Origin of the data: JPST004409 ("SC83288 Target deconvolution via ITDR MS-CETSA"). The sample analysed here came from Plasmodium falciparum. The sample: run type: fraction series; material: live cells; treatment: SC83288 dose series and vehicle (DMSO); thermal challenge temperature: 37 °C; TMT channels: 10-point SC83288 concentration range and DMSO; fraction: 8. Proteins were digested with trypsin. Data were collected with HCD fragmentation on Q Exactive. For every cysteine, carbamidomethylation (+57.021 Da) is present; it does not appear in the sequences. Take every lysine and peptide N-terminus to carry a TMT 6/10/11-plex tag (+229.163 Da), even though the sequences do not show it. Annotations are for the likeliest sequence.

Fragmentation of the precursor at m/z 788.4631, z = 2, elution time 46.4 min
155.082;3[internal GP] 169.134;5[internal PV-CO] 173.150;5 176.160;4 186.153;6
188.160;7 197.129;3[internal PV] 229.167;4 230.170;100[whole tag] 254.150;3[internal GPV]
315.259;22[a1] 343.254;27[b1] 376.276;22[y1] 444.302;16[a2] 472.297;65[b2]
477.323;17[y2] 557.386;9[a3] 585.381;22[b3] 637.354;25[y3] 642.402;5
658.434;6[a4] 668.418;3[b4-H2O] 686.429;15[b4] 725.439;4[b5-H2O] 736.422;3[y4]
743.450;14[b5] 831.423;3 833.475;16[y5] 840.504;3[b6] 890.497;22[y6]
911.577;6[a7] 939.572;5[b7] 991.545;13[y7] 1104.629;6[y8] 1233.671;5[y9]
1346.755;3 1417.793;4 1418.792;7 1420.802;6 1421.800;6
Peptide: LELTGPVCTK
Estimated probability: 0.99
Mods: only the fixed ones
Elemental formula: C64[13C]8H124N14[15N]2O20S
Calculated mass: 1574.9108 Da
Explained intensity: 88%
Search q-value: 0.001
From protein: protein-synthesizing GTPase (PF3D7_1410600, Q8ILY9)
Taxon: Plasmodium falciparum
Order not fixed by the main ion series: none